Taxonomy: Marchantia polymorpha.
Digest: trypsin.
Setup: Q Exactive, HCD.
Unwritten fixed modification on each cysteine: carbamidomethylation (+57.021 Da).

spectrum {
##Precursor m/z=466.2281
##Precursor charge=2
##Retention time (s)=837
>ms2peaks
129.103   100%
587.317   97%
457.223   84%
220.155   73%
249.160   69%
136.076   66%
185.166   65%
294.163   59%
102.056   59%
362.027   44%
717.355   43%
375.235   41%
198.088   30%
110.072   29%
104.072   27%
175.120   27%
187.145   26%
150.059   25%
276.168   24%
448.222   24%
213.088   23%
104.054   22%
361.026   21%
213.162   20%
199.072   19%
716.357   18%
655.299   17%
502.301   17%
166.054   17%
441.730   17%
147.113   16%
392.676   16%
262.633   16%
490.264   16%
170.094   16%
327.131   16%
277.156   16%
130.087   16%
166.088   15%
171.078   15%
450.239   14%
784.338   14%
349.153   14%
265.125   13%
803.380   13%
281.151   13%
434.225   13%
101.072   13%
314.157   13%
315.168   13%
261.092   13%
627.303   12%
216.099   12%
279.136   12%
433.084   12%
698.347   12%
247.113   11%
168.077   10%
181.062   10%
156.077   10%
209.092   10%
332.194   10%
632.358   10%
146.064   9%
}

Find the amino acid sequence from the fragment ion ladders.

The precursor m/z of 466.2281 at charge 2+ translates to a neutral mass of 930.442 Da.

The y series is read from the C-terminus and starts from water plus a proton (19.018):
y1 175.120: +156.102 = R
y2 276.168: +101.048 = T
y3 375.235: +99.067 = V
y4 490.264: +115.029 = D
y5 587.317: +97.053 = P
y6 716.357: +129.040 = E
What is left from the last y ion to MH+: 215.09 = perhaps N + T, or Q + S (order unknown)

From these steps alone: <gap 215.09>EPDVTR.

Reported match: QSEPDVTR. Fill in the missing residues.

QS weighs 215.091, for the gap of 215.09.
Peptide mass: 930.441 Da (calculated).

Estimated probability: 99%
Ion assignments:
  175.120 y1
  276.168 y2
  375.235 y3
  490.264 y4
  587.317 y5
  294.163 y5++
  716.357 y6
  216.099 b2
  698.347 y6-H2O
  198.088 b2-H2O
  199.072 b2-NH3
  327.131 b3-H2O
  101.072 a1
  457.223 p-H2O++
  102.056 imm E